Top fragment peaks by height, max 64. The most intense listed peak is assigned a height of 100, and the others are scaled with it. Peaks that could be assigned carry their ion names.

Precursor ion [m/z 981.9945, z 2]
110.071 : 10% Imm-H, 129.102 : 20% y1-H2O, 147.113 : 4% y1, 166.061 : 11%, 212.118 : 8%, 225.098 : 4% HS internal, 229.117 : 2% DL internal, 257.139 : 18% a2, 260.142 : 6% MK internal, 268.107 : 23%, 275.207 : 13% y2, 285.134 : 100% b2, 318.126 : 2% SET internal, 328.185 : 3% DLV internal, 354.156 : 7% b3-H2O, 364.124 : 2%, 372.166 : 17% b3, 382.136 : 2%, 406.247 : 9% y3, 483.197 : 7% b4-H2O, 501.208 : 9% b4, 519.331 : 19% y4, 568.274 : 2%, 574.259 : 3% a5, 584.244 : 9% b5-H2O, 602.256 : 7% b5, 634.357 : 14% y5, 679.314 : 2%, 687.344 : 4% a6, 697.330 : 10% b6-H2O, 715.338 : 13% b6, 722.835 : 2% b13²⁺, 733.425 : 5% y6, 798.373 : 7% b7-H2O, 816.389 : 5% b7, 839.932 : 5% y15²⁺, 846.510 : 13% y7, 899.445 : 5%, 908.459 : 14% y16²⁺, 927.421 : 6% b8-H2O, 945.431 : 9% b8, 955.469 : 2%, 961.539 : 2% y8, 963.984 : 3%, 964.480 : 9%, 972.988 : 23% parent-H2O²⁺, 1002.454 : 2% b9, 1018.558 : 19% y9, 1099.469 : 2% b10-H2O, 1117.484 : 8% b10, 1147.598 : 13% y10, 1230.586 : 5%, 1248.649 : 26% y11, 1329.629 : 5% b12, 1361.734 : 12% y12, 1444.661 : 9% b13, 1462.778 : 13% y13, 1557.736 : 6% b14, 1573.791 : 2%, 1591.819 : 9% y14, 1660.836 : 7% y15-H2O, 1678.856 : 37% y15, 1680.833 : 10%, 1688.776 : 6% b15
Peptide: FHSETLTEGDLVDLMKK (0.99)
Modifications: none | Calculated monoisotopic mass: 1961.9768 Da | Precursor mass error: -1.2 ppm | Intensity explained: 87% | Bond coverage: 16 of 16 | From protein: Carbonyl reductase [NADPH] 3 (CBR3, O75828) | Observed mass: 1961.974 Da | Residues the ladder does not order: none

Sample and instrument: The sample material stems from Homo sapiens. Proteolytic enzyme: trypsin. Fragment ions were generated by HCD.